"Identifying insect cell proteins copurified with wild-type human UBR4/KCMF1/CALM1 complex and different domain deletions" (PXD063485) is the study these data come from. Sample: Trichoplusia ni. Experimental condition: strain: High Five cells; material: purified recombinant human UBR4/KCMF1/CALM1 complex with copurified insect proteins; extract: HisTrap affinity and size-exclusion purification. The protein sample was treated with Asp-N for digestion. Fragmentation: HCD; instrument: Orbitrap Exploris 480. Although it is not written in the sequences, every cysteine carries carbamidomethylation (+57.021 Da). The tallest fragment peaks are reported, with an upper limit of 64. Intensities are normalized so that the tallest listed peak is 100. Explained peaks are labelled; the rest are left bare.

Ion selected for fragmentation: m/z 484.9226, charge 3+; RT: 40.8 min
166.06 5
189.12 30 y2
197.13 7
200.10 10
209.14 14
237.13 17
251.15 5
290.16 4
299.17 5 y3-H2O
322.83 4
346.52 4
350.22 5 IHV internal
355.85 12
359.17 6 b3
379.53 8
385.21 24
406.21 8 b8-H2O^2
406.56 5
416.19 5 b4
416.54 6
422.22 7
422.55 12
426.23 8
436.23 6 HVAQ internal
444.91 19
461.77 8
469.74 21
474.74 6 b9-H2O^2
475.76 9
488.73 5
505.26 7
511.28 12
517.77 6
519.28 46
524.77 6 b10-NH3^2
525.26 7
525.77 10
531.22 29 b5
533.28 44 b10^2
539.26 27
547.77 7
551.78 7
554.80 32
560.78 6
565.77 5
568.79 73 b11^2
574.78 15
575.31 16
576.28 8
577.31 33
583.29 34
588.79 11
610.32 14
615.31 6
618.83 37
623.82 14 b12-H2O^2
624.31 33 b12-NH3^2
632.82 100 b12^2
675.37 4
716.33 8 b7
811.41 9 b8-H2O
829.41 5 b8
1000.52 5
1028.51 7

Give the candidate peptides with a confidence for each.
DSRGDGKIHVAQIG
P(correct): 0.99

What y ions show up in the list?
y2.

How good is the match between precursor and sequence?
Error -1.5 ppm vs. calculated m/z 484.9233.

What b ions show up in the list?
b3, b4, b5, b7, b8, b10, b11 and b12.